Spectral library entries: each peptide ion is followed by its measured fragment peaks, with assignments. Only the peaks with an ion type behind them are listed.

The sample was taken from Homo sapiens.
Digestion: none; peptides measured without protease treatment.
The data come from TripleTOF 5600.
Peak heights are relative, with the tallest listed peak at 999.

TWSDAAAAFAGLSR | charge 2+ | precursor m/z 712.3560
(159.089,114) immonium W
(260.140,326) a2
(270.130,255) b2-H2O
(288.142,183) b2
(375.172,113) b3
(650.354,211) y6
(721.400,169) y7
(792.452,518) y8
(863.481,485) y9
(934.507,135) y10
(1136.581,999) y12
Reliability: almost certain, 99%

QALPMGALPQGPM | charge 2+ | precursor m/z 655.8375
(247.112,713) y2
(286.124,183) y3-H2O
(304.130,206) y3
(313.188,303) b3
(357.157,167) int PMGA
(399.205,219) int LPMG
(470.240,253) int PMGAL
(529.247,999) y5
(598.287,122) b6
(641.344,229) a7
(642.328,240) y6
(651.329,128) b7-H2O
(669.344,314) b7
(713.344,148) y7
(754.432,151) a8
(782.419,178) b8
(998.492,113) y10
(1007.549,141) b10
(1064.552,116) b11
Reliability: almost certain, 98%

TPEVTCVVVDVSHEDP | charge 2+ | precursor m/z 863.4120
(110.072,219) immonium H
(171.116,215) a2
(199.106,577) b2
(310.135,205) b3-H2O
(326.170,412) int PEV
(328.153,999) b3
(382.139,152) int HED
(399.223,390) a4
(401.226,158) int CVVV
(403.202,277) int VTCV
(427.220,275) b4
(497.209,270) y4
(528.265,146) b5
(584.239,357) y5
(683.319,210) y6
(712.322,127) b7-H2O
(730.333,175) b7
(805.874,240) b15(2+)
(829.409,126) b8
(897.400,141) y8
(996.470,148) y9
(1095.541,152) y10
(1198.548,222) y11
(1299.590,230) y12
(1398.660,188) y13
Reliability: almost certain, 99%

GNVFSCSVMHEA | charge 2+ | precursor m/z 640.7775
(110.069,260) immonium H
(120.081,937) immonium F
(172.071,999) b2
(271.137,620) b3
(356.154,276) y3
(487.210,201) y4
(673.297,208) y6
(776.318,356) y7
(863.341,291) y8
(1010.408,195) y9
Reliability: almost certain, 99%

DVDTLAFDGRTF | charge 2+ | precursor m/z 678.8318
(187.106,999) a2
(215.105,561) b2
(267.134,131) y2
(413.164,279) b4-H2O
(431.189,241) b4
(480.254,447) y4
(595.284,213) y5
(597.285,167) b6-H2O
(742.354,438) y6
(762.366,125) b7
(813.392,822) y7
(908.464,138) y8-H2O
(926.455,236) y8
(1027.522,195) y9
(1124.564,147) y10-H2O
(1142.560,152) y10
Reliability: almost certain, 99%

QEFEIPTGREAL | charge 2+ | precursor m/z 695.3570
(240.100,136) b2-H2O
(388.152,83) b3-NH3
(405.177,88) b3
(516.219,100) b4-H2O
(517.203,116) b4-NH3
(534.230,62) b4
(545.300,68) y5
(629.297,72) b5-H2O
(629.322,72) y6-NH3
(646.364,68) y6
(647.305,96) b5
(686.861,78) precursor-NH3(2+)
(726.403,72) y7-NH3
(743.401,999) y7
(856.488,55) y8
(985.527,57) y9
(1132.608,213) y10
(1187.608,54) b10
(1389.710,306) precursor
Reliability: almost certain, 99%